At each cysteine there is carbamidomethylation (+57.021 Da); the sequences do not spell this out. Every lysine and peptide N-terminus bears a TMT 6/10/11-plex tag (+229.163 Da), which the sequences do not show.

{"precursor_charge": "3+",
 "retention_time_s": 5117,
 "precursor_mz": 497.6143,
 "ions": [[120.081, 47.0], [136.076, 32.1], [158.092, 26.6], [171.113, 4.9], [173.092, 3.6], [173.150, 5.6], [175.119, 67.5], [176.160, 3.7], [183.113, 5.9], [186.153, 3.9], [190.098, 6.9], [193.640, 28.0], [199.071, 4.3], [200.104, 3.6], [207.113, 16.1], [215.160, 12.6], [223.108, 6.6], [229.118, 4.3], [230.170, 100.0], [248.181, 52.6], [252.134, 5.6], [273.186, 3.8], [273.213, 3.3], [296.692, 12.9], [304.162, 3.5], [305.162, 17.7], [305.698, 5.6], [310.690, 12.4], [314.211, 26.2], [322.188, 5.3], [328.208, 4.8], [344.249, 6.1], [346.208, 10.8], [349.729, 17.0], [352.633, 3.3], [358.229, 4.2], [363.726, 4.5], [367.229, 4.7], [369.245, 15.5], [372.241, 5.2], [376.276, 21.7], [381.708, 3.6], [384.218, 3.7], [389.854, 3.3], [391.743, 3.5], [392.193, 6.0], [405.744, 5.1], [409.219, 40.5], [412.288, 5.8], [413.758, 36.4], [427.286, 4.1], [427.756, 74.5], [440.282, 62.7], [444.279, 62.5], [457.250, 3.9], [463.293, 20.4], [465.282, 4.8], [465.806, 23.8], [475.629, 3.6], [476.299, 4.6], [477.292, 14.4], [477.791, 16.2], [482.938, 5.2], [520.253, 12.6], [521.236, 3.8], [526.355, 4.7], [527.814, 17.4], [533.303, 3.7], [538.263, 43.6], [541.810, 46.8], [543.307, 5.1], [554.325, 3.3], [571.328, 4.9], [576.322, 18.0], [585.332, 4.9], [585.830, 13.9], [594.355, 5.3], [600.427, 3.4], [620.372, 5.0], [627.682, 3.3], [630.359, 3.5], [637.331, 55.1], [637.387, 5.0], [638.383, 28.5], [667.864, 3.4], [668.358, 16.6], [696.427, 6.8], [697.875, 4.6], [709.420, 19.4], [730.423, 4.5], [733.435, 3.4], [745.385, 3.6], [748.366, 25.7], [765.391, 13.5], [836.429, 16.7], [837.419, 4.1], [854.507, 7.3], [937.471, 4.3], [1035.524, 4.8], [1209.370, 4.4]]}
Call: RAPTAQVESFR, probability 99%
Molecular formula: C62[13C]4H108N19[15N]O19
Error: +0.4 ppm
From protein: Tenascin (TNC, P24821)
Residues: 1731-1741
Organism: Homo sapiens
Observed mass: 1489.821 Da
Order not fixed by the main ion series: A2-P3
Fragment assignments:
- 120.081: imm F
- 158.092: y1-NH3
- 173.092: TA internal
- 175.119: y1
- 193.640: b1++
- 200.104: AQ internal
- 229.118: VE internal
- 230.170: whole tag
- 305.162: y2-NH3
- 322.188: y2
- 328.208: b4++
- 363.726: b5++
- 392.193: y3-NH3
- 409.219: y3
- 427.756: b6++
- 440.282: b2-NH3
- 477.292: b7++
- 477.791: b7++ isotope
- 520.253: y4-H2O
- 521.236: y4-NH3
- 533.303: b8-NH3++
- 538.263: y4
- 541.810: b8++
- 576.322: b9-H2O++
- 585.332: b9++
- 637.331: y5
- 638.383: b4-NH3
- 709.420: b5-NH3
- 748.366: y6-NH3
- 765.391: y6
- 836.429: y7
- 854.507: b6
- 937.471: y8

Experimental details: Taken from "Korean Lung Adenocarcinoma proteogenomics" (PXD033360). The sample analysed here came from Homo sapiens. Conditions of this sample: material: lung tissue; clinical group: never-smoker lung adenocarcinoma without EGFR or ALK alteration; extract: tryptic peptides, high-pH reversed-phase fraction, global proteome; fraction: 6. Cleaved with trypsin. Instrument: Q Exactive (fragmentation by HCD).